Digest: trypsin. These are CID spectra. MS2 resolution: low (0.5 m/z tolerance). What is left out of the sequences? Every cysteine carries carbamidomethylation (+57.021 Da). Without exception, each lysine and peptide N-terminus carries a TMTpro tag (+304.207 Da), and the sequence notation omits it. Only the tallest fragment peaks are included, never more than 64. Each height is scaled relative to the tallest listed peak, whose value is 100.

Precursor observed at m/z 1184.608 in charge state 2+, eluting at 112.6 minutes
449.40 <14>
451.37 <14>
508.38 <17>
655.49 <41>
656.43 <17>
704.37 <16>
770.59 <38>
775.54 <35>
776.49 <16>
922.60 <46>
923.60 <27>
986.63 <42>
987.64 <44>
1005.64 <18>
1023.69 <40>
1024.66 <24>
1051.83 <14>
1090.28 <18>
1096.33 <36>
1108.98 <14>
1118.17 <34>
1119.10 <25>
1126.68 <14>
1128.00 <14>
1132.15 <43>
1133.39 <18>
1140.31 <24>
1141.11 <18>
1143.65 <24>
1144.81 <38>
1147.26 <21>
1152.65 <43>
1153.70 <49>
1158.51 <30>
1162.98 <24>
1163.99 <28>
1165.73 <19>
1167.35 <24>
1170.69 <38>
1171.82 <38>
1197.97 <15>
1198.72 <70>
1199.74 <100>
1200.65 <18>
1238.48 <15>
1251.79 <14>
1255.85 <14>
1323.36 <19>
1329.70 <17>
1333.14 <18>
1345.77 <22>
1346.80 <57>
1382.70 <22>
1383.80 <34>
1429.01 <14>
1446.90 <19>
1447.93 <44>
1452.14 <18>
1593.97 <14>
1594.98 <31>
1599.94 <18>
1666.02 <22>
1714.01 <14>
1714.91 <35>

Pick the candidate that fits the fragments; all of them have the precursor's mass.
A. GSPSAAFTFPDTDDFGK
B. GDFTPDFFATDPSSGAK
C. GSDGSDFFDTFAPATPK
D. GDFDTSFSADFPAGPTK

Candidate A. Series b and y, matched ions: 17 for A, 1 for B, 4 for C and 1 for D.

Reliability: 99%
Fragment ions: b2 449.40; y1 451.37; y2 508.38; y3 655.49; y3 isotope 656.43; b5 704.37; y4 770.59; b6 775.54; b6 isotope 776.49; b7 922.60; b7 isotope 923.60; y6 986.63; b8-H2O 1005.64; b8 1023.69; b8 isotope 1024.66; b9 1170.69; y8 1198.72; y9 1345.77; b11 1382.70; y10 1446.90; y11 1593.97; b14 1714.01